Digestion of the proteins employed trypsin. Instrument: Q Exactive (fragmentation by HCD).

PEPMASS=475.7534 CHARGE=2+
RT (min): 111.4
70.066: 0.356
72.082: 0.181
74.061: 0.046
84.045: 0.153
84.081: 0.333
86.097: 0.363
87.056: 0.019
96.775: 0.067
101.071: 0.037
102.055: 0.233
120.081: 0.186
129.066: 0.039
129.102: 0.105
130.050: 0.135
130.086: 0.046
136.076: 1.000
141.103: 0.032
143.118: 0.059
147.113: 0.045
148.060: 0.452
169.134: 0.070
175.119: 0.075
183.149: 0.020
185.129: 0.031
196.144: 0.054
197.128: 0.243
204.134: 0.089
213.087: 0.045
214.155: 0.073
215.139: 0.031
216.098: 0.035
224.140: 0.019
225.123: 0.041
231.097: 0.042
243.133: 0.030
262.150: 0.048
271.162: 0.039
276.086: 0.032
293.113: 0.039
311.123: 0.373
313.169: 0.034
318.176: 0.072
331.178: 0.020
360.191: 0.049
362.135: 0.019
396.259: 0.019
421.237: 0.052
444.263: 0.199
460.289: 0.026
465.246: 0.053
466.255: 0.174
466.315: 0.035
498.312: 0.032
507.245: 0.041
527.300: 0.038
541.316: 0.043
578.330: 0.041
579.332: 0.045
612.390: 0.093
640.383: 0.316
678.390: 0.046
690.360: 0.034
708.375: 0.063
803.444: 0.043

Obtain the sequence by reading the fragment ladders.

The neutral mass is 949.492 Da for the 2+ precursor at m/z 475.7534.

y-ion ladder, read starting at the C-terminus, from H2O plus a proton (19.018):
y1 148.060: +129.042 = E
y2 311.123: +163.063 = Y
y4 507.245: +196.122 = a gap consistent with P + V
Mass difference, last y ion to MH+: 443.25 = a gap, not read here

Start at 1.007 (a proton) and follow the b series from the N-terminus:
b? 331.178: +330.171 = a gap, not read here
b? 444.263: +113.085 = L/I
b? 541.316: +97.053 = P
b? 640.383: +99.067 = V
b? 803.444: +163.061 = Y
What remains between the final b ion and the whole peptide (MH+, less water)? 129.04 = E

Reading, N- to C-terminus: (330.171 Da)LPVYE (unresolved stretches are given as masses). L = Leu or Ile.

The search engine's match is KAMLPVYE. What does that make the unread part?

330.171 = KAM (calculated 330.173)
Peptide mass: 949.494 Da (calculated).

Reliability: 0.95
Fragment assignments: 70.07 = imm P, 72.08 = imm V, 84.05 = imm E-H2O, 84.08 = imm K-NH3, 86.10 = imm L/I, 102.06 = imm E, 130.05 = y1-H2O, 136.08 = imm Y, 148.06 = y1, 169.13 = internal PV-CO, 197.13 = internal PV, 271.16 = b5^2, 293.11 = y2-H2O, 311.12 = y2, 313.17 = b3-H2O, 331.18 = b3, 360.19 = internal PVY, 444.26 = b4, 507.25 = y4, 541.32 = b5, 612.39 = a6, 640.38 = b6, 803.44 = b7